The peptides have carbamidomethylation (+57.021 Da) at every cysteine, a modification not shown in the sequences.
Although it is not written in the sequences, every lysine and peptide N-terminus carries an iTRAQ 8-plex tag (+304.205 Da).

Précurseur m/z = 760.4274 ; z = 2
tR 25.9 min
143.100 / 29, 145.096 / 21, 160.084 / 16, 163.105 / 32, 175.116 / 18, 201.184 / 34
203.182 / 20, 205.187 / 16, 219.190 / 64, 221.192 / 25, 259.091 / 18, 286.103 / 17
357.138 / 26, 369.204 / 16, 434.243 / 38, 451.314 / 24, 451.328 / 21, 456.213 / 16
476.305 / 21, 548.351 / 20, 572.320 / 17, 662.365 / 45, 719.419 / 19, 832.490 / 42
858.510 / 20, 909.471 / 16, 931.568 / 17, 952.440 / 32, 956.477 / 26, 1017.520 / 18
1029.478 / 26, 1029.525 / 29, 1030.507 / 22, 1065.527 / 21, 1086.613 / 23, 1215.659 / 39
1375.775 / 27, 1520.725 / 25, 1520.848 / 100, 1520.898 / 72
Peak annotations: 451.314: y1 | 858.510: y4 | 1086.613: y6 | 662.365: b3 | 956.477: b5
Putative peptide: EIDYMLK 90%
Calculated monoisotopic mass: 1518.8577 Da
Precursor mass error: -11.5 ppm
Intensity explained: 12%
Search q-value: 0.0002
Protein's organism: Arachis hypogaea
Neutral mass: 1518.840 Da

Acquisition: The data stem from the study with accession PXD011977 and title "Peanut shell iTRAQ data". organism=Arachis hypogaea. Recorded for this sample: run type: fraction series; material: shell; extract: high-pH reversed-phase peptide fraction; itraq channels: mixed treatment conditions. The enzyme used for digestion was trypsin. These spectra were measured on TripleTOF 5600.